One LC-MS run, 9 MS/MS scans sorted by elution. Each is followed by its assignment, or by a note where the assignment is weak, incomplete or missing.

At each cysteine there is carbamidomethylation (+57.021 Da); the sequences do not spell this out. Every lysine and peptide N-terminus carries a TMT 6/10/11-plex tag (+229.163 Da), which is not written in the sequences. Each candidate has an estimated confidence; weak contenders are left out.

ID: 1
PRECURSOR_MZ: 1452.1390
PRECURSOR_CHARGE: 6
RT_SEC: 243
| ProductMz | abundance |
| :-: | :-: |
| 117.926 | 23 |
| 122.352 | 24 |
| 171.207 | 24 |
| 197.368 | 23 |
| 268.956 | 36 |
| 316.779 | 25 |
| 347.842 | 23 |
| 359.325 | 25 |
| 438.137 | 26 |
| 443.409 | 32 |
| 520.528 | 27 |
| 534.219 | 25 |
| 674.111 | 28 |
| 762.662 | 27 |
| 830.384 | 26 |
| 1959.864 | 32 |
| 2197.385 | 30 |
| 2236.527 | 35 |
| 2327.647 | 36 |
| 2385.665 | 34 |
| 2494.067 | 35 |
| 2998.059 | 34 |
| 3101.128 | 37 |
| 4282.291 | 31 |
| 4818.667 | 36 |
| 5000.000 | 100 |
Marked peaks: none made
Putative peptide: not identified

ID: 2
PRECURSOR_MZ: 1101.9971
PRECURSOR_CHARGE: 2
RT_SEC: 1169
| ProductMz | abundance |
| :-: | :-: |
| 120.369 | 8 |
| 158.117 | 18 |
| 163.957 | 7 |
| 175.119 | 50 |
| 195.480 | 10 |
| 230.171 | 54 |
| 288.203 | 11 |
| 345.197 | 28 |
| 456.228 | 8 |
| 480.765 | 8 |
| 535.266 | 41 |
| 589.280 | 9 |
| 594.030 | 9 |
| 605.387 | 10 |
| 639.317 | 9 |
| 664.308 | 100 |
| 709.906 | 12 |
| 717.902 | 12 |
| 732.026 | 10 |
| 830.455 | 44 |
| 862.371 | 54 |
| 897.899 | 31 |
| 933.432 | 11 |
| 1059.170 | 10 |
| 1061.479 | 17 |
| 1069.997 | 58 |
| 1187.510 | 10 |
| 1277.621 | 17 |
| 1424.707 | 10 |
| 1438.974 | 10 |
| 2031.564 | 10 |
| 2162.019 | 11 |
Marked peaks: 175.119: y1; 288.203: y2; 535.266: y4; 664.308: y5; 345.197: b1; 1277.621: b7; 639.317: b7^2+; 862.371: y7-64; 1069.997: p-64^2+; 230.171: tag ion
Putative peptide: DGKNCEDM[Oxidation]DECSIR
Probability correct: 90%
Theoretical neutral mass: 2201.9757 Da

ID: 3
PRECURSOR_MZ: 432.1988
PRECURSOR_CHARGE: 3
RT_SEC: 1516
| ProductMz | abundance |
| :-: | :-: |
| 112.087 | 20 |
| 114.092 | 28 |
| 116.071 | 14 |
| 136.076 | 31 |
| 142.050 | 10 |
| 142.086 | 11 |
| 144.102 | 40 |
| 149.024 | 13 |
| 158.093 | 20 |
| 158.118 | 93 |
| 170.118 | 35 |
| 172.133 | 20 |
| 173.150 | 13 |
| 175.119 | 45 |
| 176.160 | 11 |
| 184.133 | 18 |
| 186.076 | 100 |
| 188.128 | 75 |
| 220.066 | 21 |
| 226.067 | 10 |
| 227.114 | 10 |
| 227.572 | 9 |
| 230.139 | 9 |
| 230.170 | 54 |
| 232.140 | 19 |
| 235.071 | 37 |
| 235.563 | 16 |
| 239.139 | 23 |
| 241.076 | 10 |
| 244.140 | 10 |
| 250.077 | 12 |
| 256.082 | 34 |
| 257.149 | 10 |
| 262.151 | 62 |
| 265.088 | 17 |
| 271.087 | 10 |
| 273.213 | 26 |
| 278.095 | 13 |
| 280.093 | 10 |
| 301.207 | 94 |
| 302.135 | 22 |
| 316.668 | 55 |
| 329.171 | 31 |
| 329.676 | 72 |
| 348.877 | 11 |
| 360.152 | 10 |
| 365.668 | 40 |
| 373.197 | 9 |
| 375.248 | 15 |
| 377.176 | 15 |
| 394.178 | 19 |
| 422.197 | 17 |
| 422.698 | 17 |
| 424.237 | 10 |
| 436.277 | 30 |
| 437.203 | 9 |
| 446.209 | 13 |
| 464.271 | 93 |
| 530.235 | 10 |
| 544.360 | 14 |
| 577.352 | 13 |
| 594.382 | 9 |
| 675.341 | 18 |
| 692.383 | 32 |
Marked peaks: none made
Putative peptide: no reliable match

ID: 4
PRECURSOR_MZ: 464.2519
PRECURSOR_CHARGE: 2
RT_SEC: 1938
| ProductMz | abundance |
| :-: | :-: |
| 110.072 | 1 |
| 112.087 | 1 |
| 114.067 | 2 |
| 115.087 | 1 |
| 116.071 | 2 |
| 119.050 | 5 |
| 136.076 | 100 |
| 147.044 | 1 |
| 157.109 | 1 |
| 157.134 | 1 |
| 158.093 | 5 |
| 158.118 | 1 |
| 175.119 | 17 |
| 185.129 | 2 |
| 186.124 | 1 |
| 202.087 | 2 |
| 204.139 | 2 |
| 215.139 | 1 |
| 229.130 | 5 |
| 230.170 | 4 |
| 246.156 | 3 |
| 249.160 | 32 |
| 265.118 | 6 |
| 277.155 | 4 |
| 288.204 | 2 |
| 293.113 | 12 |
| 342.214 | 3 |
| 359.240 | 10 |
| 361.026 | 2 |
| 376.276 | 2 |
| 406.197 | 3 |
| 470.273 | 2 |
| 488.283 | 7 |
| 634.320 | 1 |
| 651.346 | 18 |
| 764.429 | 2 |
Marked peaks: none made
Putative peptide: no reliable match

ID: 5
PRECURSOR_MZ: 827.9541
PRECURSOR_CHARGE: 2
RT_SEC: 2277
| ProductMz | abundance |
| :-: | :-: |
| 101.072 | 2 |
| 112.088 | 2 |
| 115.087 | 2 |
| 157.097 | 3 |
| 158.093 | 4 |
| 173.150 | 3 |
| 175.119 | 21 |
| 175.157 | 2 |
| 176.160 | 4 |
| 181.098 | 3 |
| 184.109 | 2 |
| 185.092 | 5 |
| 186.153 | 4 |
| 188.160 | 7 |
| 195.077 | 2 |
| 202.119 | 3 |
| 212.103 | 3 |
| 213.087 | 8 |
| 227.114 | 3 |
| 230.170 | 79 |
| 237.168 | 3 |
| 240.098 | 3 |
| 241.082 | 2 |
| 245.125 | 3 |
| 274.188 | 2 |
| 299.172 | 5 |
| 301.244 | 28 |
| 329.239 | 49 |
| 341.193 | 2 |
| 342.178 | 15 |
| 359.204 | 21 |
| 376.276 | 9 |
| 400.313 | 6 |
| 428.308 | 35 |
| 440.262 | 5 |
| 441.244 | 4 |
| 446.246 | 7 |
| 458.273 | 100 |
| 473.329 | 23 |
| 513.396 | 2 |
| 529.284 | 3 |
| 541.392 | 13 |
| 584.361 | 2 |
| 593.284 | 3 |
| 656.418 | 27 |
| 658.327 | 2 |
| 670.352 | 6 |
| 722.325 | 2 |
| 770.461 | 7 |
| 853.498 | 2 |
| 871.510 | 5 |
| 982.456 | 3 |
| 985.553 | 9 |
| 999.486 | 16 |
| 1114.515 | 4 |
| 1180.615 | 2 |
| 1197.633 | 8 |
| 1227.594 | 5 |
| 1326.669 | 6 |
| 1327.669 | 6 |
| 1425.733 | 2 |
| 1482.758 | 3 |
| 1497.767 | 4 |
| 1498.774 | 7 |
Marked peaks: 175.119: y1; 359.204: y3; 458.273: y4; 670.352: y6; 999.486: y9; 1114.515: y10; 1227.594: y11; 1326.669: y12; 329.239: b1; 428.308: b2; 541.392: b3; 656.418: b4; 770.461: b5; 871.510: b6; 985.553: b7; 1197.633: b9; 158.093: y1-17; 245.125: y2-17; 341.193: y3-18; 342.178: y3-17; 440.262: y4-18; 441.244: y4-17; 982.456: y9-17; 853.498: b6-18; 1180.615: b9-17; 301.244: a1; 400.313: a2; 513.396: a3; 157.097: int. PS-28; 184.109: int. NP-28; 185.092: int. PS; 212.103: int. NP; 213.087: int. PD; 112.088: Imm-R-17; 230.170: tag ion; 1327.669: y12 isotope
Putative peptide: VVIDNTNPDVPSR
Probability correct: 99%
Theoretical neutral mass: 1653.8889 Da

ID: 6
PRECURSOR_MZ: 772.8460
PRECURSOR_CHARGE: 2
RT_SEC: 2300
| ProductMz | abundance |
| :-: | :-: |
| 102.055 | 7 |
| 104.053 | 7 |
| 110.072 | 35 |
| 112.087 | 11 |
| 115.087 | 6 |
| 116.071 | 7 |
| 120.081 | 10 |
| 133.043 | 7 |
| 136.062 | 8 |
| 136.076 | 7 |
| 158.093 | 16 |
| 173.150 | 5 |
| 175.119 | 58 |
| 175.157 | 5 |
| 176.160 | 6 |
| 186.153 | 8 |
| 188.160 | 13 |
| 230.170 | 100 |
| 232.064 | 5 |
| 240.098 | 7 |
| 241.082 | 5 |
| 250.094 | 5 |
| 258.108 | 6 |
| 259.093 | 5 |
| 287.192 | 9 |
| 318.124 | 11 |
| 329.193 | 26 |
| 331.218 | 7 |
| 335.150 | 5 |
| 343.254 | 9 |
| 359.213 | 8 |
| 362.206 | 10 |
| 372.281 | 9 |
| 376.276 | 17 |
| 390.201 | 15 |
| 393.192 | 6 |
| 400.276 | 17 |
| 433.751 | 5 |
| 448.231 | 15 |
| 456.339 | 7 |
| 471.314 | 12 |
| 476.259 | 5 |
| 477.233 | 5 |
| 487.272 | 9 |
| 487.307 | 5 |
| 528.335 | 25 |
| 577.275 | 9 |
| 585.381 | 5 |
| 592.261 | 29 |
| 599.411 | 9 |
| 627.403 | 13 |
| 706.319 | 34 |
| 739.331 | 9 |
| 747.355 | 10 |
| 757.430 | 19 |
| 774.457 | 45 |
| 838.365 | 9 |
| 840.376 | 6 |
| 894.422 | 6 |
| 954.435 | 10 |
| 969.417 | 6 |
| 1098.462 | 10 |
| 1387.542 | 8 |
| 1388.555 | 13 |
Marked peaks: 175.119: y1; 393.192: y3; 359.213: b1; 487.272: b2; 747.355: b4; 894.422: b5; 158.093: y1-17; 331.218: a1; 102.055: Imm-E; 104.053: Imm-M; 112.087: Imm-R-17; 120.081: Imm-F; 230.170: tag ion
Putative peptide: EQMEFEESMR
Probability correct: 65%
Other contenders: something unlisted (35%)

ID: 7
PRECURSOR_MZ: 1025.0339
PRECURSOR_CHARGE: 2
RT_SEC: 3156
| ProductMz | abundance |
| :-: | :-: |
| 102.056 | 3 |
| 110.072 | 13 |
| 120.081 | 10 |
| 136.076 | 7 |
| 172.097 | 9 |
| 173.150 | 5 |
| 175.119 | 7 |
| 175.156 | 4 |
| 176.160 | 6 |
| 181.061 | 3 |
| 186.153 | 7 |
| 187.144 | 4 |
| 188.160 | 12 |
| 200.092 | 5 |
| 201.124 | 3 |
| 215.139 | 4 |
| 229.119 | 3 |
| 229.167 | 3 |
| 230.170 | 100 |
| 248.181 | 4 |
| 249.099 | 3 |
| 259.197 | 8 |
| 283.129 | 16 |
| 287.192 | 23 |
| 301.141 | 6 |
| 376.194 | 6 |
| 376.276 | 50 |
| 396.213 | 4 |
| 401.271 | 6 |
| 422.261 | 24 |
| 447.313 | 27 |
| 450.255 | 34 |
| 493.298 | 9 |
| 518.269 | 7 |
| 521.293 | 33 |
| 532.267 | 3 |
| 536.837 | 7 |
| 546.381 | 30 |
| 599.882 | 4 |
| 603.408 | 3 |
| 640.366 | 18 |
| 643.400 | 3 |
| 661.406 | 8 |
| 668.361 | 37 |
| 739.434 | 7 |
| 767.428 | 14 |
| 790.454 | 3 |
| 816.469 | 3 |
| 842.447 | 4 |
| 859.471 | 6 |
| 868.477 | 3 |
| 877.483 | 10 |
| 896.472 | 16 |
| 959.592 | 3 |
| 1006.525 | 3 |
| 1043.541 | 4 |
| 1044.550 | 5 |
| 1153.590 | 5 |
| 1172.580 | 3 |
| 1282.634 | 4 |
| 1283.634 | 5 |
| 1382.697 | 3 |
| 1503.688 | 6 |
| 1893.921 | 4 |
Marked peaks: 376.276: y1; 447.313: y2; 546.381: y3; 661.406: y4; 790.454: y5; 877.483: y6; 1006.525: y7; 1153.590: y8; 1282.634: y9; 287.192: b1; 450.255: b2; 521.293: b3; 668.361: b4; 767.428: b5; 896.472: b6; 1043.541: b7; 1172.580: b8; 1503.688: b11; 643.400: y4-18; 859.471: y6-18; 259.197: a1; 422.261: a2; 493.298: a3; 640.366: a4; 739.434: a5; 868.477: a6; 201.124: int. VE-28; 229.119: int. VE; 102.056: Imm-E; 120.081: Imm-F; 136.076: Imm-Y; 230.170: tag ion; 1044.550: b7 isotope; 1283.634: y9 isotope
Putative peptide: GYAFVEFESEDVAK
Probability correct: 99%
Theoretical neutral mass: 2048.0508 Da

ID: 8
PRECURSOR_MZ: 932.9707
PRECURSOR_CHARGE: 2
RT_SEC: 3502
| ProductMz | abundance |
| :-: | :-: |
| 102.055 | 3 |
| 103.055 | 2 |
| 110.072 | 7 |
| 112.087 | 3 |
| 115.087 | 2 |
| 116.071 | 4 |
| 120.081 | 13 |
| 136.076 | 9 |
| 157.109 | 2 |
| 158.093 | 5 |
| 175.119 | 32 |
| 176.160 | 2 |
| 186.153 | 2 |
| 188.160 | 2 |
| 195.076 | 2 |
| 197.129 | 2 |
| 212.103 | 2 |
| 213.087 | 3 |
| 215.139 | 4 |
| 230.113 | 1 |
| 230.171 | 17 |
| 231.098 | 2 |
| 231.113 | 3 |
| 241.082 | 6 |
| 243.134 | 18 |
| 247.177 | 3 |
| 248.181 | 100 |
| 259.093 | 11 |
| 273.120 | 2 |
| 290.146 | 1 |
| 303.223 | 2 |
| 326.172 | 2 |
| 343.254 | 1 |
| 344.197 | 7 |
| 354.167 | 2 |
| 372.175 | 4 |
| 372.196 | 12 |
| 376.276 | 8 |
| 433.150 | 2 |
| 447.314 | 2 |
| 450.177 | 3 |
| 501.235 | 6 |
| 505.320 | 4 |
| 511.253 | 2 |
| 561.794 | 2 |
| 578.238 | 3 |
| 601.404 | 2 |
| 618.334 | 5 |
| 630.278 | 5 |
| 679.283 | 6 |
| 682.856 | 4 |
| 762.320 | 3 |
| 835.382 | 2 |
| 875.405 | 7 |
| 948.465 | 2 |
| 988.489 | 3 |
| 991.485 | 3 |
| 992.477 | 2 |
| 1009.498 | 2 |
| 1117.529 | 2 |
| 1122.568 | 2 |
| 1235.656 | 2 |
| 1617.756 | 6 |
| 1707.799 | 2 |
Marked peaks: none made
Putative peptide: no confident match

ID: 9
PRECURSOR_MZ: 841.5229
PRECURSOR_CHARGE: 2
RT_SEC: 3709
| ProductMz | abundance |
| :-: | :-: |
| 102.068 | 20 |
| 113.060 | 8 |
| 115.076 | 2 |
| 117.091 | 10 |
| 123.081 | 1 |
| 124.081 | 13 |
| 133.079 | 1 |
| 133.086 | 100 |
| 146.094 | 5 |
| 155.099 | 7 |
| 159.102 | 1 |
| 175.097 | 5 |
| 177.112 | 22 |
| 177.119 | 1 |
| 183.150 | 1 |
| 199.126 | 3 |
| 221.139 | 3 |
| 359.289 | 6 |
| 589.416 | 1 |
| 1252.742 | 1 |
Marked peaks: none made
Putative peptide: no confident match

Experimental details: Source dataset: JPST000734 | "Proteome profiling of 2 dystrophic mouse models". The sample material stems from Mus musculus. Experimental condition: strain: C57BL/6 background; material: tibialis anterior muscle; health: mixed: healthy and Duchenne muscular dystrophy models; multiplexed genotypes: wild type, mdx, mdx52 (3 mice each); fraction: IEF fraction 22. Digest: trypsin. Data were collected with HCD fragmentation on Q Exactive.